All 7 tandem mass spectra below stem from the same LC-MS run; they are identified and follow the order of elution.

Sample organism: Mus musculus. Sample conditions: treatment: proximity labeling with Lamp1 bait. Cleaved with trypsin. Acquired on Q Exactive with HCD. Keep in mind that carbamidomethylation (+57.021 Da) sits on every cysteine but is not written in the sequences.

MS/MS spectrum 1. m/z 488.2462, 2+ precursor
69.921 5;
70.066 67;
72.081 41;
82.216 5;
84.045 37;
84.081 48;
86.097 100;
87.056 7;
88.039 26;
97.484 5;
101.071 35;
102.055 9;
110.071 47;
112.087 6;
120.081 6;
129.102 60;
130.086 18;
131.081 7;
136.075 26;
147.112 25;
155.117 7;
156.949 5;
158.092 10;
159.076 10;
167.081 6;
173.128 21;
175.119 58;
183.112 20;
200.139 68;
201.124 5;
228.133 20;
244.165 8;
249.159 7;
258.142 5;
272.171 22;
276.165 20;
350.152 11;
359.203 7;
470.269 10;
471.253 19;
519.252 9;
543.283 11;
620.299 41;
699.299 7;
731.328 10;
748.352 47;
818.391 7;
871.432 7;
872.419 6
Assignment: NLQTNETR
Match probability: 98%
Mods: none
Molecular formula: C38H66N14O16
Precursor error: -0.3 ppm
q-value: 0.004
Species: Mus musculus
Labelled peaks:
175.119: y1
276.165: y2
519.252: y4
620.299: y5
748.352: y6
228.133: b2
158.092: y1-NH3
731.328: y6-NH3
87.056: a1
200.139: a2
84.045: immonium E-H2O
86.097: immonium L/I
101.071: immonium Q
102.055: immonium E
112.087: immonium R-NH3

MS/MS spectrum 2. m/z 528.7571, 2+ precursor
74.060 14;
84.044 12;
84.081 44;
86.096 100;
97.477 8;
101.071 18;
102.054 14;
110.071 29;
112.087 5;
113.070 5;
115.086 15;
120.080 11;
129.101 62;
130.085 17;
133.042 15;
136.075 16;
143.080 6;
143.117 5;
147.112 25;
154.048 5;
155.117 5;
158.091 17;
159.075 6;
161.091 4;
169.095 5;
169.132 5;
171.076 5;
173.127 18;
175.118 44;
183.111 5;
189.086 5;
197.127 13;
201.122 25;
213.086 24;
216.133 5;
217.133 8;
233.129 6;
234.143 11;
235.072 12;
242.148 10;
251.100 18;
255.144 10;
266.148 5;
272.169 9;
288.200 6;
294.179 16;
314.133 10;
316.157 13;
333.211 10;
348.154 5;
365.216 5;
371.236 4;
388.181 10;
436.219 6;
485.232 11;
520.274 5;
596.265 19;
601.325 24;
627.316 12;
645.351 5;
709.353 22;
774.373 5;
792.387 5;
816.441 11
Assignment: LSM[+15.9949]INTM[+15.9949]SK
Match probability: 99%
Mods: oxidation on M3 and oxidation on M7
Molecular formula: C42H77N11O16S2
Precursor error: +0.5 ppm
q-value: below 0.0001
Species: Mus musculus
Labelled peaks:
147.112: y1
234.143: y2
596.265: y5
709.353: y6
201.122: b2
348.154: b3
129.101: y1-H2O
130.085: y1-NH3
216.133: y2-H2O
645.351: y6-CH4SO
792.387: y7-CH4SO
183.111: b2-H2O
173.127: a2
74.060: immonium T
84.081: immonium K-NH3
86.096: immonium L/I

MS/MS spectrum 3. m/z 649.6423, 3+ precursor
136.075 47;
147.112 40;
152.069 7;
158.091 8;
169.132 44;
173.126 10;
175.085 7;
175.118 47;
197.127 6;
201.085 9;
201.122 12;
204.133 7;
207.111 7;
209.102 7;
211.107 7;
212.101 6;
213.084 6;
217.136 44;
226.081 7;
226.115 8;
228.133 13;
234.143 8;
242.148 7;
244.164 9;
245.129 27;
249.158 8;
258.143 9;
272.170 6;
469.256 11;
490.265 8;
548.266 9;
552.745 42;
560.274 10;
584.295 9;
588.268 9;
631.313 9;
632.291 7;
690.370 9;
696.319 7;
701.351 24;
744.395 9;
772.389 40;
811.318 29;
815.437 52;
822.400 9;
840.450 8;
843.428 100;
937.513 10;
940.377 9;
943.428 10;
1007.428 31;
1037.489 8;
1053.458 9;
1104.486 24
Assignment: RQSESIAAPPVASEDM[+15.9949]DK
Match probability: 90%
Mods: oxidation on M16
Molecular formula: C79H131N23O32S
Precursor error: -0.0 ppm
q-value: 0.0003
Species: Mus musculus
Labelled peaks:
147.112: y1
811.318: y7
1007.428: y9
1104.486: y10
552.745: y10 2+
588.268: b5
701.351: b6
772.389: b7
843.428: b8
943.428: y9-CH4SO
560.274: a5
744.395: a7
258.143: internal-VAS

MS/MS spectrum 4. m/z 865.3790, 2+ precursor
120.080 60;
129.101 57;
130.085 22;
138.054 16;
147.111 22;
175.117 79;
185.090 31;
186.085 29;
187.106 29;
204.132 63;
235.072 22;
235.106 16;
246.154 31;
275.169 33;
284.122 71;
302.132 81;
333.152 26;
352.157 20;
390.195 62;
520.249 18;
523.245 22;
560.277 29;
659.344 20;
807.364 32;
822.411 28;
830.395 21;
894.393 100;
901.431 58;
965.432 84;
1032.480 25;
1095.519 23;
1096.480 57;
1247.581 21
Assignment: VSDFGQMASGM[+15.9949]NVDAGK
Match probability: 99%
Mods: oxidation on M11
Molecular formula: C70H112N20O27S2
Precursor error: -0.7 ppm
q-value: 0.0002
Species: Mus musculus
Labelled peaks:
147.111: y1
204.132: y2
275.169: y3
390.195: y4
807.364: y8
894.393: y9
965.432: y10
1096.480: y11
187.106: b2
302.132: b3
129.101: y1-H2O
130.085: y1-NH3
830.395: y9-CH4SO
901.431: y10-CH4SO
284.122: b3-H2O
186.085: internal-GQ
333.152: internal-FGQ
120.080: immonium F

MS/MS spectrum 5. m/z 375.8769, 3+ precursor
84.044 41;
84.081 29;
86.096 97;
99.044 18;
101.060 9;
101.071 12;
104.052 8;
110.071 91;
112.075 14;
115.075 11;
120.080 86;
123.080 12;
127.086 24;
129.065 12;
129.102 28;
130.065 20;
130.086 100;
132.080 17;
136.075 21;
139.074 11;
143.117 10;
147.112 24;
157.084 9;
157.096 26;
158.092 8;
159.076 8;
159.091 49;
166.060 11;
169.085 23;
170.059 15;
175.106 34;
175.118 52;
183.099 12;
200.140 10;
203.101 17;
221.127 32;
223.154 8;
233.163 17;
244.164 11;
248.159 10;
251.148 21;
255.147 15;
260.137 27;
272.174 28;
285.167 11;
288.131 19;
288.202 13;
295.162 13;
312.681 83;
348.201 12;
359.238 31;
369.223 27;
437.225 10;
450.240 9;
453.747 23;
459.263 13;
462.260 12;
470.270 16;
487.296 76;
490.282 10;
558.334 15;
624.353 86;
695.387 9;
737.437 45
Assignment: TTWLHQALR
Match probability: 99%
Mods: none
Molecular formula: C51H80N16O13
Precursor error: -0.2 ppm
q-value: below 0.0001
Species: Mus musculus
Labelled peaks:
175.118: y1
288.202: y2
359.238: y3
487.296: y4
624.353: y5
312.681: y5 2+
737.437: y6
369.223: y6 2+
462.260: y7 2+
203.101: b2
158.092: y1-NH3
470.270: y4-NH3
453.747: y7-NH3 2+
175.106: a2
223.154: internal-LH-CO
251.148: internal-LH
260.137: internal-TW-CO
288.131: internal-TW
437.225: internal-WLH
450.240: internal-LHQA
84.044: immonium Q-NH3
86.096: immonium L/I
101.071: immonium Q
110.071: immonium H
159.091: immonium W

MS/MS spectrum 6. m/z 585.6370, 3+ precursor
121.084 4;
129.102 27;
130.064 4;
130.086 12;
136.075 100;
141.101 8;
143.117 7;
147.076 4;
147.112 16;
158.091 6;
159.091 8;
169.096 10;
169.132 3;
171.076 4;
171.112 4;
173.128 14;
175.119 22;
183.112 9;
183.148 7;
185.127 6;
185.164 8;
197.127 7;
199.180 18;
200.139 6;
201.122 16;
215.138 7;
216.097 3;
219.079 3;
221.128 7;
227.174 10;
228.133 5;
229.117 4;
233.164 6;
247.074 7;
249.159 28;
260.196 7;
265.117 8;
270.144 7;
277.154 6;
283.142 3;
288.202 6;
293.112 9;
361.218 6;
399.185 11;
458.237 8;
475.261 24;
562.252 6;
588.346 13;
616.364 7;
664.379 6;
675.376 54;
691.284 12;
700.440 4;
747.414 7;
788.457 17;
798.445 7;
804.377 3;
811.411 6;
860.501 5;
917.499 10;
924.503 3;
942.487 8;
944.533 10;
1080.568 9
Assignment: LYPATEYEISLNSVR
Match probability: 99%
Mods: none
Molecular formula: C79H123N19O26
Precursor error: +0.3 ppm
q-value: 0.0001
Species: Mus musculus
Labelled peaks:
175.119: y1
361.218: y3
475.261: y4
588.346: y5
675.376: y6
788.457: y7
917.499: y8
1080.568: y9
277.154: b2
158.091: y1-NH3
458.237: y4-NH3
249.159: a2
141.101: internal-PA-CO
169.096: internal-PA
173.128: internal-IS-CO
183.112: internal-IS-H2O
200.139: internal-LN-CO
201.122: internal-IS
228.133: internal-LN
265.117: internal-EY-CO
270.144: internal-PAT
293.112: internal-EY
399.185: internal-PATE
562.252: internal-PATEY
136.075: immonium Y

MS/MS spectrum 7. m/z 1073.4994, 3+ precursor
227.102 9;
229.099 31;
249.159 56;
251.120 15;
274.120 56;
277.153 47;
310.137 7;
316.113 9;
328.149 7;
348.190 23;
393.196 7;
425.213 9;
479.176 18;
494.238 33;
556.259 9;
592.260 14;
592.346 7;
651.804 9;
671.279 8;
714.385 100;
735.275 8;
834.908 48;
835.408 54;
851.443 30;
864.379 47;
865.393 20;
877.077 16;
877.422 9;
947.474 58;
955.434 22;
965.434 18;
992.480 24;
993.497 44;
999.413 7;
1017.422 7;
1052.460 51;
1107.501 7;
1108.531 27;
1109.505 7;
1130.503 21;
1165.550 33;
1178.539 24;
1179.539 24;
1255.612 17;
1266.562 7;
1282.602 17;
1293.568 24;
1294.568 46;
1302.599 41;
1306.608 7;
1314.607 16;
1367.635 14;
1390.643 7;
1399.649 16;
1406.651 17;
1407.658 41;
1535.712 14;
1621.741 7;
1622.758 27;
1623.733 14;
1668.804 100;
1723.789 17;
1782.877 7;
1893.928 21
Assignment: AAMFPETLDEGM[+15.9949]QIPSTQFDAAHPTNVQR
Match probability: 90%
Mods: oxidation on M12
Molecular formula: C138H212N38O47S2
Precursor error: -1.4 ppm
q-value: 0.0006
Species: Mus musculus
Labelled peaks:
714.385: y6
851.443: y7
1255.612: y11
1668.804: y15
834.908: y15 2+
1179.539: y21 2+
1399.649: y25 2+
274.120: b3
1390.643: y25-H2O 2+
310.137: internal-PET-H2O
328.149: internal-PET
556.259: internal-PETLD
835.408: y15 2+ 13C